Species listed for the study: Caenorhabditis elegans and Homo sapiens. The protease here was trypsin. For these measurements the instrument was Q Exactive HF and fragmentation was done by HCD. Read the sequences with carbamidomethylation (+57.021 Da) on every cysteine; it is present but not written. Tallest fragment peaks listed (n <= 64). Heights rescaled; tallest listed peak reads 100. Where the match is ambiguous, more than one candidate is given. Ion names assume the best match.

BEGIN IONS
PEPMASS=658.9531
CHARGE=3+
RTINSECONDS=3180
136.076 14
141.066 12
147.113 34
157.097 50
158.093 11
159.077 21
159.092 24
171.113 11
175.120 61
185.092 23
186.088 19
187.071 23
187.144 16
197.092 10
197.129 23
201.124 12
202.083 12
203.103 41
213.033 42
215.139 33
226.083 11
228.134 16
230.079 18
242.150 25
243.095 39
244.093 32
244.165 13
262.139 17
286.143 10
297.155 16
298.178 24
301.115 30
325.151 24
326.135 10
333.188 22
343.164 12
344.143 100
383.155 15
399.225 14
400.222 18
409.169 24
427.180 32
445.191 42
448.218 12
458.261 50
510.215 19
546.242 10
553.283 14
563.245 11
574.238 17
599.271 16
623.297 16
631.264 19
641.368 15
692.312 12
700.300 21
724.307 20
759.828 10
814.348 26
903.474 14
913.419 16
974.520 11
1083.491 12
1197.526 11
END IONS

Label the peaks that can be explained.
175.120 (y1); 333.188 (y3); 448.218 (y4); 563.245 (y5); 700.300 (y6); 814.348 (y7); 913.419 (y8); 574.238 (y10^2); 631.264 (y11^2); 724.307 (y12^2); 759.828 (y13^2); 157.097 (b2); 228.134 (b3); 158.093 (y1-17); 1083.491 (y10-64); 1197.526 (y11-64); 599.271 (y11-64^2); 692.312 (y12-64^2); 325.151 (b4-17); 301.115 (int AND); 159.092 (imm. W)

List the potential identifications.
GVANDAWNSM(ox)VNHDDSAR
Est. probability: 99%

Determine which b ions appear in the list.
b2 and b3.